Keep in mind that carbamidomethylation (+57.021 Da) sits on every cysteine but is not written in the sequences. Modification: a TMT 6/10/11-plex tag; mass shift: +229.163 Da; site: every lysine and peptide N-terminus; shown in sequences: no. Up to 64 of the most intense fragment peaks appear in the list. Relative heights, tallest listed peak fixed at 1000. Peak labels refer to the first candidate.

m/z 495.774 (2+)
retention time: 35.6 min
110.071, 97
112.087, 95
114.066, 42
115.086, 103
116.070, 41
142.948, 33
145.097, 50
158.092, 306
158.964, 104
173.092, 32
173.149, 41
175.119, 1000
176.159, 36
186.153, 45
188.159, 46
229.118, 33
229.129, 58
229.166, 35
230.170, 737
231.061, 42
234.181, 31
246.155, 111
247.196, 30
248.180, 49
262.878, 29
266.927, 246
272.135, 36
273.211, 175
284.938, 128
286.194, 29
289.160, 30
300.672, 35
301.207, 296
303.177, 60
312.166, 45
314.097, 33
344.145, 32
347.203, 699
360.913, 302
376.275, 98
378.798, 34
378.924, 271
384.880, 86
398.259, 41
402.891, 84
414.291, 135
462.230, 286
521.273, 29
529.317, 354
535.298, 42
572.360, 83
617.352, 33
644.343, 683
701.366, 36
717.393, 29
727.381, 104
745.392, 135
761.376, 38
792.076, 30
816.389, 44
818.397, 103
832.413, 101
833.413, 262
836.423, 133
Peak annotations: y1 175.119, tag ion 230.170, y3 347.203, b4 644.343, b3 529.317, y1-NH3 158.092, b1 301.207, y4 462.230, a1 273.211, b2 414.291, b5 745.392, y2 246.155, b5-H2O 727.381, imm. R-NH3 112.087, y2-NH3 229.129, int TA-CO 145.097, int DD 231.061, int LD 229.118, int TA 173.092, int LDD 344.145, a5 717.393
Possible sequences: {"ALDDTAR": "99%"}
Molecular formula: C38[13C]4H72N11[15N]O15 | Bonds covered: 6 of 6 | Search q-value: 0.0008 | Observed mass: 989.533 Da | Residues whose order the peaks leave open: none

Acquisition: Sampled organism(s): Homo sapiens. SDS lysis, FASP tryptic digestion, C18 desalting, TMT 10plex labelling, pooling, off-line high-pH reversed-phase fractionation (12 fractions), TiO2 phosphopeptide enrichment; nanoLC-MS/MS on Orbitrap Fusion Lumos. Sample conditions: material: EBV-immortalized B cells (peripheral blood and tumor-associated); extract: TiO2 phosphopeptide enrichment; fraction: 9. Enzyme: trypsin. Spectra were acquired by HCD fragmentation; the instrument was Orbitrap Fusion Lumos.